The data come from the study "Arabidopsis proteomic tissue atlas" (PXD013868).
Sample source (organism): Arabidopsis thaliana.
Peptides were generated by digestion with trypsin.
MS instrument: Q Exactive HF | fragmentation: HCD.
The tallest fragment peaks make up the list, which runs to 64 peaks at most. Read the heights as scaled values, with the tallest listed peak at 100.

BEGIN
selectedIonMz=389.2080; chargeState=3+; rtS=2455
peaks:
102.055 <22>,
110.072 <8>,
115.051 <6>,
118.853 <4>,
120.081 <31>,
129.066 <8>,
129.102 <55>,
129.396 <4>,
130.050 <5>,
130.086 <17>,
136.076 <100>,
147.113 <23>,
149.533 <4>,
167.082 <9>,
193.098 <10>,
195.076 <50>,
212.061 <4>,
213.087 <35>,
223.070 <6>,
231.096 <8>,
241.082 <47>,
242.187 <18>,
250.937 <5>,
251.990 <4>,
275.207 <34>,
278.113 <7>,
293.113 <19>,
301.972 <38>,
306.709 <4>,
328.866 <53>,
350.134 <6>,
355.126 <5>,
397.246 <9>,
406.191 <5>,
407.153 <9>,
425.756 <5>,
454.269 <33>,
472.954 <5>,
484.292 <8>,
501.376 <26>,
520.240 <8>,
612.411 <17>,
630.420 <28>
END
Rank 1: EEGGYEIIKK - 0.99
Calculated monoisotopic mass: 1164.6027 Da
Precursor error: -0.4 ppm
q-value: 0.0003
Residues whose order the peaks leave open: none
Fragment assignments: [(102.06, "a1"), (115.05, "int. GG"), (129.10, "y1-18"), (130.09, "y1-17"), (136.08, "Imm-Y"), (147.11, "y1"), (231.10, "a2"), (241.08, "b2-18"), (242.19, "int. IK"), (275.21, "y2"), (278.11, "int. GGY"), (293.11, "int. YE"), (306.71, "y5-18^2"), (350.13, "int. GYE"), (355.13, "b4-18"), (397.25, "y6^2"), (425.76, "y7^2"), (454.27, "y8^2"), (501.38, "y4"), (612.41, "y5-18"), (630.42, "y5")]